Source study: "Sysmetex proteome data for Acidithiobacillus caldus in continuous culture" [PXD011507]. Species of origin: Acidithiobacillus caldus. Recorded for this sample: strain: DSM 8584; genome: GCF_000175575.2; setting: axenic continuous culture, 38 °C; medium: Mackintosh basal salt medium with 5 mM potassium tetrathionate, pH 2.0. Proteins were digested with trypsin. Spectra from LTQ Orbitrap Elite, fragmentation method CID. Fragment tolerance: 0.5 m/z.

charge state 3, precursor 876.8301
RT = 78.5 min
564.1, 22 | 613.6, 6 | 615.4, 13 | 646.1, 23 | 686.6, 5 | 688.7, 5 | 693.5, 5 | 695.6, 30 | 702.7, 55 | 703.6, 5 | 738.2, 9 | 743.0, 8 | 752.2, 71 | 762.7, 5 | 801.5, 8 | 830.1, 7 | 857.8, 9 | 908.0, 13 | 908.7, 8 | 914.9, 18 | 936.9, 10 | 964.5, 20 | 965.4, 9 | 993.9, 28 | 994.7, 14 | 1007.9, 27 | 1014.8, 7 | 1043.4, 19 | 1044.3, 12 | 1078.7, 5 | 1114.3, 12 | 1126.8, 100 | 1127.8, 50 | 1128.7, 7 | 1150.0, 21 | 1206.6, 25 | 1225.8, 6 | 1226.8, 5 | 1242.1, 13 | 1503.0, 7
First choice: GIHSPVSGDVDILLVPDLVSGNILAK
Posterior probability: 0.90
Alternative assignments: n/a
Modified residues: none | Formula: C118H198N30O37 | Precursor mass error: +5.7 ppm | Explained intensity: 70% | Protein match: Phosphate acetyltransferase (BAE27_13435, A0A1E7YSK6) | Position in protein: 230-255
Matched peaks: y11^2 564.1 | y12^2 613.6 | y6 615.4 | b13^2 646.1 | b14-H2O^2 693.5 | y7 or b14^2 702.7 | b15-H2O^2 743.0 | b15^2 752.2 | y8 801.5 | y9 or b18^2 914.9 | b19^2 964.5 | b20^2 1007.9 | y11 1126.8 | y11 M+1 1127.8 | b23^2 1150.0 | b24^2 1206.6 | y12 1225.8 | y12 M+1 1226.8 | b25^2 1242.1 | b15 1503.0